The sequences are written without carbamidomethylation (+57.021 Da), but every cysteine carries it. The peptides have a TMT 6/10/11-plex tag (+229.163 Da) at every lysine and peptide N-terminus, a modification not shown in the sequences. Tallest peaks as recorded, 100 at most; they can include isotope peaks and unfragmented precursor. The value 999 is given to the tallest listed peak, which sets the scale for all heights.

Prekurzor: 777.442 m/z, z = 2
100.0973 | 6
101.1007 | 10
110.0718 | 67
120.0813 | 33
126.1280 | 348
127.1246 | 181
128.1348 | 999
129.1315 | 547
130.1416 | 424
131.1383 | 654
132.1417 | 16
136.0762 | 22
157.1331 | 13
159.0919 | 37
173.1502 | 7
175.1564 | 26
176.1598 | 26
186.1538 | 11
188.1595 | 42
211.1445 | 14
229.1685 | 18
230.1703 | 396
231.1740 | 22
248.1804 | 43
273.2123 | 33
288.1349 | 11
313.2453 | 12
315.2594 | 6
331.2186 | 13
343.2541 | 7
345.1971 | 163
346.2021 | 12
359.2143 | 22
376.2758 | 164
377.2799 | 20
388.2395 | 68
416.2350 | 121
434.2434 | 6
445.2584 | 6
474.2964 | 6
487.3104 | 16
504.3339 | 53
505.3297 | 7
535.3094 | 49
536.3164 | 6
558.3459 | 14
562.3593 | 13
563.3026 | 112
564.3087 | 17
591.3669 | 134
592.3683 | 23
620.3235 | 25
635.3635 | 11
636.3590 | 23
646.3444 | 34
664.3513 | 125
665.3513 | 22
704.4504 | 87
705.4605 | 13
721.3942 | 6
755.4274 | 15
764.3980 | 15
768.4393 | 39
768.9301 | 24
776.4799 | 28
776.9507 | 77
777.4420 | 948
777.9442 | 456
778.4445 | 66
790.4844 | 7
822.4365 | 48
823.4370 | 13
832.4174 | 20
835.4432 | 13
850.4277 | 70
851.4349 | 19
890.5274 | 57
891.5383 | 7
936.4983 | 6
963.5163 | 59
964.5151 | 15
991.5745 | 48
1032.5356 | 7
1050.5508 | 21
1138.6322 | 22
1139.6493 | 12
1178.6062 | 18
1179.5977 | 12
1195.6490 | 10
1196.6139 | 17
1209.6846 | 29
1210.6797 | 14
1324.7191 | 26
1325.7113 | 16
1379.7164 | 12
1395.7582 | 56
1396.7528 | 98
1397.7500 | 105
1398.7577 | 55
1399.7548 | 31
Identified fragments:
- y(1) +K, 376.2758
- y(2) +Q, 504.3339
- y(3) +S, 591.3669
- y(4) +L, 704.4504
- y(5) +W, 890.5274
- y(6) +T, 991.5745
- y(8) +AF, 1209.6846
- b(1) +D, 345.1971
- b(2) +A, 416.2350
- b(3) +F, 563.3026
- b(4) +T, 664.3513
- b(5) +W, 850.4277
- b(6) +L, 963.5163
- b(7) +S, 1050.5508
- b(8) +Q, 1178.6062
- y(2)-NH3, 487.3104
- b(4)-H2O, 646.3444
- b(5)-H2O, 832.4174
- b(7)-H2O, 1032.5356
- a(2), 388.2395
- a(3), 535.3094
- a(4), 636.3590
- a(5), 822.4365
- precursor-H2O²⁺, 768.4393
- precursor-NH3²⁺, 768.9301
- precursor²⁺, 777.4420
- internal-TW, 288.1349
- imm. F, 120.0813
- imm. W, 159.0919
- cleaved tag, 230.1703
- reporter ion, 126.1280
- reporter ion, 127.1246
- reporter ion, 128.1348
- reporter ion, 129.1315
- reporter ion, 130.1416
- reporter ion, 131.1383
- reporter ion isotope, 132.1417
- cleaved tag isotope, 231.1740
- b(1) isotope, 346.2021
- y(1) isotope, 377.2799
- a(3) isotope, 536.3164
- b(3) isotope, 564.3087
- y(3) isotope, 592.3683
- b(4) isotope, 665.3513
- precursor²⁺ isotope, 777.9442
- precursor²⁺ 2nd isotope, 778.4445
- a(5) isotope, 823.4370
- b(5) isotope, 851.4349
- y(5) isotope, 891.5383
- b(6) isotope, 964.5151
- y(8) isotope, 1210.6797
Sequence: DAFTWLSQK
Reliability: 99%
Formula: C67[13C]8H114N14[15N]2O19; Explained intensity: 86%; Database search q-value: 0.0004; Taxon: Felis catus; Precursor neutral mass: 1552.869 Da; Residues the ladder does not order: none

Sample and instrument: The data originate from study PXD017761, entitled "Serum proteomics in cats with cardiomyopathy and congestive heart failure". Origin (species): Felis catus. The sample: material: serum. Proteolytic enzyme: trypsin. Analysis was carried out on Q Exactive.